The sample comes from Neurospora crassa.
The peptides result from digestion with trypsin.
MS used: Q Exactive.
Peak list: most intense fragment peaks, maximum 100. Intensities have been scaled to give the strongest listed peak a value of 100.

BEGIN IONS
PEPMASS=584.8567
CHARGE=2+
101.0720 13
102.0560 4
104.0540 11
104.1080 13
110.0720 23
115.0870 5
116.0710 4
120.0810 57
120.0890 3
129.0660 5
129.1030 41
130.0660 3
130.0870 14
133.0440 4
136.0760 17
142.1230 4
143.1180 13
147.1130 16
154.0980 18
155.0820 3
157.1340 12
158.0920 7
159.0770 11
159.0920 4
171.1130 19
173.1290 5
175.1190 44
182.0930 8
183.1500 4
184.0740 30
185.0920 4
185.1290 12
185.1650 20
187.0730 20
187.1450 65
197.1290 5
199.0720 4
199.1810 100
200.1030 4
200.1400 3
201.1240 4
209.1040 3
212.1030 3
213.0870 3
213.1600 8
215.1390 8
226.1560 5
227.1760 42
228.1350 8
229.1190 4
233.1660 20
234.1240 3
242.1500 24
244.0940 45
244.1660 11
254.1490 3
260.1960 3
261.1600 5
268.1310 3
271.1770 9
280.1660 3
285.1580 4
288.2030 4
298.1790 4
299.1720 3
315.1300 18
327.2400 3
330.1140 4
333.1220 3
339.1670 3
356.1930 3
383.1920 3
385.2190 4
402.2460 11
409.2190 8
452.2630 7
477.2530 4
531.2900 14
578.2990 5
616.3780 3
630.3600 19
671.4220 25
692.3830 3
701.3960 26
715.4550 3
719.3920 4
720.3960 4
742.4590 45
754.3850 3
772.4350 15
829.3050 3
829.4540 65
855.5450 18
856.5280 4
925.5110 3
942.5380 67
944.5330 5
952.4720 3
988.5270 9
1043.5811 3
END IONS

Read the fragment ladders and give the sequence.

Precursor m/z 584.8567 at 2+ works out to 1167.699 Da neutral mass.

y series, C-terminal residue first, counted from water plus a proton (19.018):
y1 175.1190: +156.1012 = R
y2 288.2030: +113.0840 = L/I
y3 402.2460: +114.0430 = N
y4 531.2900: +129.0440 = E
y5 630.3600: +99.0700 = V
y6 701.3960: +71.0360 = A
y7 772.4350: +71.0390 = A
y8 829.4540: +57.0190 = G
y9 942.5380: +113.0840 = L/I
Whole peptide (MH+) minus the last y ion: 226.17 = perhaps L/I + L/I

So far the sequence reads [226.17 Da]LGAAVENLR, with masses in place of the unread parts. L is written for L/I.

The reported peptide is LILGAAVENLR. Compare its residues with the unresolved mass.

LI weighs 226.168, for the gap of 226.17.
Peptide mass: 1167.698 Da (calculated).

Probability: 99%
Peak annotations: y1 at 175.1190 | y2 at 288.2030 | y3 at 402.2460 | y4 at 531.2900 | y5 at 630.3600 | y6 at 701.3960 | y7 at 772.4350 | y8 at 829.4540 | y9 at 942.5380 | b2 at 227.1760 | y1-NH3 at 158.0920 | y2-NH3 at 271.1770 | y3-NH3 at 385.2190 | y9-NH3 at 925.5110 | a2 at 199.1810 | int(GAA) at 200.1030 | int(LGA) at 242.1500 | int(GAAV) at 299.1720 | immonium E at 102.0560